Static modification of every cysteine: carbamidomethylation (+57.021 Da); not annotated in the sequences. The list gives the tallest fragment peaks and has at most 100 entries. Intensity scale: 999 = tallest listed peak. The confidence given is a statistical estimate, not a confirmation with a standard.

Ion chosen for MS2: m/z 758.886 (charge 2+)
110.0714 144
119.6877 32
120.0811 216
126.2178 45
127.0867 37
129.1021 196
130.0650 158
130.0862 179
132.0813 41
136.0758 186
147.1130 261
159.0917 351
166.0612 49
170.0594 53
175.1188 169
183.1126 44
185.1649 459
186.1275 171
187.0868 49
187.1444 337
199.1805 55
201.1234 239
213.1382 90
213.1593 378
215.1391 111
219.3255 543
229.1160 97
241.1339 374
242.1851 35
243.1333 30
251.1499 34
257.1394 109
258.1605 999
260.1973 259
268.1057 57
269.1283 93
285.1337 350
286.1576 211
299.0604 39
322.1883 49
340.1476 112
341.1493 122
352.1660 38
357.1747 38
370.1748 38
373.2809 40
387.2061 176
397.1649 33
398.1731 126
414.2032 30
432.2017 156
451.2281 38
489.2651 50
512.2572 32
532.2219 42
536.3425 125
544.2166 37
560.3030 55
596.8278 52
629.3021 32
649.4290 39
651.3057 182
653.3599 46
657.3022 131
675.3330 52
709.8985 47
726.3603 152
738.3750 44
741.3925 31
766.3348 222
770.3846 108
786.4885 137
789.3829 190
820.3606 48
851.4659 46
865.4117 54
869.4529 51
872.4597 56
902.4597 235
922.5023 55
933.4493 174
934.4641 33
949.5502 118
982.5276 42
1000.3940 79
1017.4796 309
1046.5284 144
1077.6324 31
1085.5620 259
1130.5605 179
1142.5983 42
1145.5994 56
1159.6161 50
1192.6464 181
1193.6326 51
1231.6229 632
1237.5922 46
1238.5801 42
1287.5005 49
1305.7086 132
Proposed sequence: WVTLDLNDANDLK (very high)
PTMs: none
Molecular formula: C67H105N17O23
Intensity explained: 33%
Neutral mass: 1515.757 Da
Stretches of unproven order: W1-V2, N10-D11
Annotation:
* 129.10 = y1-H2O
* 130.09 = y1-NH3
* 147.11 = y1
* 159.09 = imm(W)
* 242.19 = y2-H2O
* 258.16 = a2
* 260.20 = y2
* 286.16 = b2
* 387.21 = b3
* 489.27 = y4
* 560.30 = y5
* 675.33 = y6
* 789.38 = y7
* 902.46 = y8
* 1017.48 = y9
* 1130.56 = y10
* 1231.62 = y11

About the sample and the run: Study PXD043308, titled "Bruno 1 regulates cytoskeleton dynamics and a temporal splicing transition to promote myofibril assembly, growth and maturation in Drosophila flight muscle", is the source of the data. Species of origin: Drosophila melanogaster. Digestion of the proteins employed trypsin. Mass spectrometer: Q Exactive HF. Fragmentation method: HCD.